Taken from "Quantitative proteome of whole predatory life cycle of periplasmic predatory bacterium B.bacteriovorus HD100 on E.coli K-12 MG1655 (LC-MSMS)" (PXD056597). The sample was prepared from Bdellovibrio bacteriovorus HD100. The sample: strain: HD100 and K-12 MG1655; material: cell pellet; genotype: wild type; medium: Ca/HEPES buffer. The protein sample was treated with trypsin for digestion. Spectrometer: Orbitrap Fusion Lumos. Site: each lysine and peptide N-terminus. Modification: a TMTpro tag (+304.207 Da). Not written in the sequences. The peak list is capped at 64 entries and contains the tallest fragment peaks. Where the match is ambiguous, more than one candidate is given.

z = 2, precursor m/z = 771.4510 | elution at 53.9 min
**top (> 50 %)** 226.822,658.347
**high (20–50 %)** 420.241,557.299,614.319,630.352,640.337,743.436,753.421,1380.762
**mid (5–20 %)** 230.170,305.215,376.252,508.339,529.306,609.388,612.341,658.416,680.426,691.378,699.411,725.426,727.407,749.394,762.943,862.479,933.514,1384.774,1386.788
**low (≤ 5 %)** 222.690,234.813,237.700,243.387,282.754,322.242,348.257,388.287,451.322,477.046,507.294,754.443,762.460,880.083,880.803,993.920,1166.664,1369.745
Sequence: AMQNLATGK
Certainty: probable, 90%
Close rivals: -
Calculated monoisotopic mass: 1540.8892 Da; Error: -1.2 ppm; Intensity explained: 13%; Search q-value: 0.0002; Species: Bdellovibrio bacteriovorus
Peak identities: 451.322 (y1) | 508.339 (y2) | 609.388 (y3) | 680.426 (y4) | 1166.664 (y8) | 376.252 (b1) | 507.294 (b2) | 749.394 (b4) | 862.479 (b5) | 933.514 (b6) | 348.257 (a1) | 762.943 (prec-17(2+)) | 305.215 (intact tag)